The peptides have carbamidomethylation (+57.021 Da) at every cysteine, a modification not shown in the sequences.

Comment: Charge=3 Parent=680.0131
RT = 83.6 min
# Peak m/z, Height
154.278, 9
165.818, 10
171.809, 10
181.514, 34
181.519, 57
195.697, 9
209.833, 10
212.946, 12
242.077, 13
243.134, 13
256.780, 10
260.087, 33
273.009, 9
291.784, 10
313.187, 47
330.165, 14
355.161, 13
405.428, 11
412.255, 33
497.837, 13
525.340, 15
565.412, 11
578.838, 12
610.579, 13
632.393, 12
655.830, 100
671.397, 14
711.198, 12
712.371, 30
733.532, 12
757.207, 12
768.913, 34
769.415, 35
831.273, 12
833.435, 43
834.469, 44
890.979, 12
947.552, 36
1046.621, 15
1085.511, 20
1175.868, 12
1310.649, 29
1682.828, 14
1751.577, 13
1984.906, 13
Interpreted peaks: 242.077 is b3-H2O, 260.087 is b3, 330.165 is int SLE, 355.161 is b4-H2O, 655.830 is y10^2, 712.371 is y11^2, 768.913 is y12^2, 769.415 is y12^2 isotope, 833.435 is y13^2, 1085.511 is y8, 1310.649 is y10
Putative peptide: DGSLEIIPKEFEATWFR
Confidence: 90%
PTMs: none | Precursor error: -1.6 ppm | Intensity explained: 38% | Cleavages seen: 6 of 16 | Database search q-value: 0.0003 | Protein: valine--tRNA ligase (CHLRE_12g537100v5, A0A2K3D577) | Taxon: Chlamydomonas reinhardtii | Measured neutral mass: 2037.017 Da

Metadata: Material from Chlamydomonas reinhardtii was analysed. For digestion, trypsin was used. MS instrument: Orbitrap Eclipse.